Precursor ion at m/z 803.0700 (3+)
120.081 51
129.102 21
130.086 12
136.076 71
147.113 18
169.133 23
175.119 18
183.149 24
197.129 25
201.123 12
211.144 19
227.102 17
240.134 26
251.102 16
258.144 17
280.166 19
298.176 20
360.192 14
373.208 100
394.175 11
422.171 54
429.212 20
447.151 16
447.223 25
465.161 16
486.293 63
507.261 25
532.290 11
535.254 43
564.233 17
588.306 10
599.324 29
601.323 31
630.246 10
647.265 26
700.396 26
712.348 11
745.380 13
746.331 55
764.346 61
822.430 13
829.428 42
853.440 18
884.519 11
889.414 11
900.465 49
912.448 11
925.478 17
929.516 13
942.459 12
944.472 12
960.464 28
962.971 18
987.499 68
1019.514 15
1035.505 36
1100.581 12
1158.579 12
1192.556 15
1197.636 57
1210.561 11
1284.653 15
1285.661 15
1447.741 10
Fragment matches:
y1-H2O 129.102
y1-NH3 130.086
imm Y 136.076
y1 147.113
int PV-CO 169.133
int IP-CO 183.149
int PV 197.129
int SI 201.123
int IP 211.144
int PE 227.102
int YS 251.102
y2-H2O 258.144
int SIP-H2O 280.166
int SIP 298.176
int PVY 360.192
y3 373.208
b4-H2O 447.151
int PVYS 447.223
b4 465.161
y4 486.293
b5 564.233
y11^2+ 599.324
y5 601.323
y6 700.396
b7-H2O 746.331
b7 764.346
y15^2+ 822.430
y7 829.428
y8 900.465
b9-H2O 942.459
b9 960.464
y9 987.499
y10 1100.581
b11-H2O 1192.556
y11 1197.636
b11 1210.561
y12 1284.653
y12 13C 1285.661
y13 1447.741
Proposed peptides:
#1 Q[Deamidated]GYDVSIPVYSPLSAEVDLPEK	0.99
PTMs: deamidation on Q1; Matched intensity: 69%; Backbone bonds with an ion: 15 of 21; Residues whose order the peaks leave open: Q1-D4, S6-I7, P8-V9, P20-E21

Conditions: Sample: Homo sapiens. Cleavage enzyme: trypsin. Peptide fragmentation: HCD.